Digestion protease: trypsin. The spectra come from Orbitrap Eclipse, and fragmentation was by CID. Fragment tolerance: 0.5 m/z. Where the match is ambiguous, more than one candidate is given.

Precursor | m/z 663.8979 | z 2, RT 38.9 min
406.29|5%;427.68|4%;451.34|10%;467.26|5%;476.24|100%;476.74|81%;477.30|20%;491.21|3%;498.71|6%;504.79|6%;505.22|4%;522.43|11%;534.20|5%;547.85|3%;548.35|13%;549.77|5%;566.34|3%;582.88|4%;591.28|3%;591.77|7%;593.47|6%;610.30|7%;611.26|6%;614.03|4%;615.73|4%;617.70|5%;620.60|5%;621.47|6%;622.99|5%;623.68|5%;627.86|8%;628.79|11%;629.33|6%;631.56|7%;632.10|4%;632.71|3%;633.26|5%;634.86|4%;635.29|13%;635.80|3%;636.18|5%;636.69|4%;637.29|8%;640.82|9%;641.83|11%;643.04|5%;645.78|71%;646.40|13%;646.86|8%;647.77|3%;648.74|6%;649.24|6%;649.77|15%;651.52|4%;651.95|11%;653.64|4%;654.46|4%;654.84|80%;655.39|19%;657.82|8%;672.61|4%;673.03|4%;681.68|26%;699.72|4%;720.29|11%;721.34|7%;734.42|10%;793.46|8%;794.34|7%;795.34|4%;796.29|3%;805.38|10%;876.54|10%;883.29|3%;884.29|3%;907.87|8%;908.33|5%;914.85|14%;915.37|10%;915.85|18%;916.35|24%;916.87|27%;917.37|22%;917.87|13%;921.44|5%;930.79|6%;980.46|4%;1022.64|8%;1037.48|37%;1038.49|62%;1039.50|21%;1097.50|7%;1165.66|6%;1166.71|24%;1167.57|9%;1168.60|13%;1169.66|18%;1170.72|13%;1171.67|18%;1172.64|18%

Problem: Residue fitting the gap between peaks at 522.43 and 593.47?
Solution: Spacing 71.04 -> alanine (A), residue mass 71.04.

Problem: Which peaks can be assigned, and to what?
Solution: 451.34 is y1 +K[TMTpro] | 522.43 is y2 +A | 593.47 is y3 +A | 793.46 is y5 +EA | 921.44 is y6 +Q | 406.29 is b1 +[TMTpro]-T | 534.20 is b2 +Q | 734.42 is b4 +EA | 805.38 is b5 +A | 876.54 is b6 +A | 646.40 is b3-NH3 | 635.29 is a3 | 654.84 is prec-H2O^2

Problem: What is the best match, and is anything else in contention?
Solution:
1. [TMTpro]-TQEAAAK[TMTpro] [probable, 85%]
2. anything else [outside chance, 15%]

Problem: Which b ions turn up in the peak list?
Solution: b1, b2, b4, b5 and b6.

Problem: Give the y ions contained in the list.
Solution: y1, y2, y3, y5 and y6.

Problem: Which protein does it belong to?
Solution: Arsenate reductase (KY5_2204, A0A291Q6I9), residues 58 to 64 (not unique: other genes encoding it, 1).